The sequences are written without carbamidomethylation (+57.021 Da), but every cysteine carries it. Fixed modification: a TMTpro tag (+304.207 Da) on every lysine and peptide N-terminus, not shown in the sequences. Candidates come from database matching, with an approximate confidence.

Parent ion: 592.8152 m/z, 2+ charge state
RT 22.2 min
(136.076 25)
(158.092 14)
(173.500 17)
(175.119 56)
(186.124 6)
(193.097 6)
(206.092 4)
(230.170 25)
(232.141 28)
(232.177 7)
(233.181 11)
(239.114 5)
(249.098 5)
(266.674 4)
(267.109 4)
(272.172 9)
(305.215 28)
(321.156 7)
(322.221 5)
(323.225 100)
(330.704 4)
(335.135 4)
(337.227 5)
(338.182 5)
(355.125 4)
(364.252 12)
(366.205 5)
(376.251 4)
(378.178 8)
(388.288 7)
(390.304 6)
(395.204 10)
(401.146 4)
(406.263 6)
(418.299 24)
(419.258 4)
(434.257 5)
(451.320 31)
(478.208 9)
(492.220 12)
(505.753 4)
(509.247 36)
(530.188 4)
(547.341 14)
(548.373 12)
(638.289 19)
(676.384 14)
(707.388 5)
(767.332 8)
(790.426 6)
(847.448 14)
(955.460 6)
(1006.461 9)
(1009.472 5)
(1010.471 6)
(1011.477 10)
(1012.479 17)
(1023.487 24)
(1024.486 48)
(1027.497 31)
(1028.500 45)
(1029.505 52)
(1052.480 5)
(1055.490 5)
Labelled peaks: 175.119 y1 +R | 338.182 y2 +Y | 395.204 y3 +G | 509.247 y4 +N | 638.289 y5 +E | 767.332 y6 +E | 418.299 b1 +L | 547.341 b2 +E | 676.384 b3 +E | 790.426 b4 +N | 847.448 b5 +G | 158.092 y1-NH3 | 321.156 y2-NH3 | 378.178 y3-NH3 | 492.220 y4-NH3 | 390.304 a1 | 335.135 internal-NGY | 136.076 Y immonium | 305.215 intact tag
Best candidate: LEENGYR (99%)
Molecular formula: C45[13C]7H82N12[15N]2O17; Precursor error: +0.0 ppm; Bond coverage: 6 of 6; Source protein: Oxysterol-binding protein (Osbp, D4A9D8); Protein's organism: Rattus norvegicus; Order taken from the database: none

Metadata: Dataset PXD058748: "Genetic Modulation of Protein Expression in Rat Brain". Organism: Rattus norvegicus. Brain proteomes of two parental rat strains and 29 HXB/BXH recombinant inbred strains were profiled by TMT-based proteomics to map genetic regulation of protein expression. Runs are fractions of pooled TMT-labelled samples, so individual strains are mixed within each run. Sample conditions: material: whole brain. Protein digestion was performed with trypsin. Fragmentation was carried out by HCD, with Orbitrap Fusion as the instrument.